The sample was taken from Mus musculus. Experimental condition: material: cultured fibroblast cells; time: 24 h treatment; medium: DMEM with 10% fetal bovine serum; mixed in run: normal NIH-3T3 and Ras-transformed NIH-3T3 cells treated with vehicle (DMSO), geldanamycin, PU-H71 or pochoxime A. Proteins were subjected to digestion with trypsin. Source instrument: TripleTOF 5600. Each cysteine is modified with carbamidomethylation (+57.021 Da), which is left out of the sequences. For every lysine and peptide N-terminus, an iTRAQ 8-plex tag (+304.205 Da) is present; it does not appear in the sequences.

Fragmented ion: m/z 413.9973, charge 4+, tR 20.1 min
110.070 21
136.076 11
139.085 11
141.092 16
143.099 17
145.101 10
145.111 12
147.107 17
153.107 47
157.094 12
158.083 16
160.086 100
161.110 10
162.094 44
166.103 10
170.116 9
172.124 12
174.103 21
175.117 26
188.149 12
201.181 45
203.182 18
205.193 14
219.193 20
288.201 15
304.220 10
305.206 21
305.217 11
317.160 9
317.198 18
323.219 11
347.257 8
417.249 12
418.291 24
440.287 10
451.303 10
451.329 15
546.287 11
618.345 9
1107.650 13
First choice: LQEKEELR
Confidence: very likely
Mods: only the fixed ones
Elemental formula: C58[13C]14H125N19[15N]2O22
Bonds covered: 6 of 7
Precursor neutral mass: 1651.960 Da
Residues the ladder does not order: E3-K4
Peak assignments: y1 (175.12) | b1 (418.29) | y2 (288.20) | y6 (1107.65) | y3 (417.25) | y4 (546.29) | y7^2 (618.35)